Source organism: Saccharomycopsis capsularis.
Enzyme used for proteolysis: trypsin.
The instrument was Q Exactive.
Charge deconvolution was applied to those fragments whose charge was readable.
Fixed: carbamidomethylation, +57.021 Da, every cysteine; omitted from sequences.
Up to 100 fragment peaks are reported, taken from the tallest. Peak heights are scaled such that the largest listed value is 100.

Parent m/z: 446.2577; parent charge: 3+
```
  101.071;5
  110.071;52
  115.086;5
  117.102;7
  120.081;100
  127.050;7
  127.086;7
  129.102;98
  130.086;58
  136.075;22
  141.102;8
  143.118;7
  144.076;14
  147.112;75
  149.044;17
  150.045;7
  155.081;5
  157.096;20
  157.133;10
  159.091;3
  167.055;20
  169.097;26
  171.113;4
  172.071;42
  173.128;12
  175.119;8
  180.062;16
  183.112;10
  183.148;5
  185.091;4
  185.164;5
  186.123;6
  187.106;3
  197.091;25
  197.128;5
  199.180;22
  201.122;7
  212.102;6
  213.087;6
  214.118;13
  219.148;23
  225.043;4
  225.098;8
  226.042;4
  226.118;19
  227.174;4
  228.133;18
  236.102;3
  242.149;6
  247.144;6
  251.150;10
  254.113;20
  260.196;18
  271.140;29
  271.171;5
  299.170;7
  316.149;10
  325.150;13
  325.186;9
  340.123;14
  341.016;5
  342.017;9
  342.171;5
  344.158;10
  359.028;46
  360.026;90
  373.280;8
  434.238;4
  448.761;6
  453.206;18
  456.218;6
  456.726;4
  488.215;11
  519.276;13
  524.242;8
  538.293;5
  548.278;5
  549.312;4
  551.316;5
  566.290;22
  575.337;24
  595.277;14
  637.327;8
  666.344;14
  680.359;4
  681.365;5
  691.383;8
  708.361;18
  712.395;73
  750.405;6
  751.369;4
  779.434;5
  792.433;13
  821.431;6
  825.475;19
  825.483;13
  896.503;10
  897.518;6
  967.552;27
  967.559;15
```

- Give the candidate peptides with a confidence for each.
  VNGVAALHSDLIK [99%]

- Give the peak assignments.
  129.102 → y(1)-H2O
147.112 → y(1)
712.395 → y(6)
130.086 → y(1)-NH3
110.071 → Imm-H
271.140 → b(3)
197.091 → b(2)-NH3
575.337 → y(5)
254.113 → b(3)-NH3
260.196 → y(2)
453.206 → LHSD internal
228.133 → GVA internal
967.559 → y(9)
340.123 → HSD internal
825.483 → y(7)
214.118 → b(2)
316.149 → SDL internal
373.280 → y(3)
299.170 → GVAA internal
186.123 → a(2)
242.149 → VAA internal
448.761 → y(8)²⁺

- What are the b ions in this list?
  b2 and b3.